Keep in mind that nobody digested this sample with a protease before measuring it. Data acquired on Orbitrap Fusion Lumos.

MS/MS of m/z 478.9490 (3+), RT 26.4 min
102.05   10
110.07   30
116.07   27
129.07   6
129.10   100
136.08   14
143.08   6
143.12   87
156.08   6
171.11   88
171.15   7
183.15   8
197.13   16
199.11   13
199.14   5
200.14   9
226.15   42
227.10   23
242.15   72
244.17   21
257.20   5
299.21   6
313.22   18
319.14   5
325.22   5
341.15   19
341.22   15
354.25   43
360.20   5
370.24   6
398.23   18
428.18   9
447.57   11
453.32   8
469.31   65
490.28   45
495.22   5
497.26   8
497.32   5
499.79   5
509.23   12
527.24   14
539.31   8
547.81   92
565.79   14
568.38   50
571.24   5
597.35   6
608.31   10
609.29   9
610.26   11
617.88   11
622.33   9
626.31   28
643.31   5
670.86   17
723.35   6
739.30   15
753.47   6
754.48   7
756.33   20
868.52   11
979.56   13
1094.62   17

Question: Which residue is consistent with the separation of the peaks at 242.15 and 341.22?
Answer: The interval measures 99.07 and matches valine (V), residue mass 99.07.

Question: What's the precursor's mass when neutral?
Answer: 1433.825 Da = 3 × (m/z − 1.00728).

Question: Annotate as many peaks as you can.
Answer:
y1 +P	116.07
y2 +K	244.17
y4 +PK	469.31
y5 +V	568.38
y7 +SV	754.48
y8 +N	868.52
y10 +PE	1094.62
y10^2	547.81
y11^2 +V	597.35
b2 +VA	171.11
b3 +A	242.15
b4 +V	341.22
y2-H2O	226.15
y3-H2O	354.25
y9-H2O	979.56
y9-H2O^2	490.28
y10-NH3^2	539.31
a2	143.12
a4	313.22
internal AA	143.08
internal VV-CO	171.15
internal VP	197.13
internal PE-CO	199.11
internal VV	199.14
internal PE	227.10
internal KK	257.20
internal VPK	325.22
internal PEN	341.15
internal PENS	428.18
internal VPKK	453.32
internal PENSV	527.24
internal PENSVV	626.31
immonium E	102.05

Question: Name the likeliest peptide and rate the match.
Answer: VAAVPENSVVPKKP
Estimated probability: 99%

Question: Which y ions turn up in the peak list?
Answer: y1, y2, y4, y5, y7, y8, y10 and y11.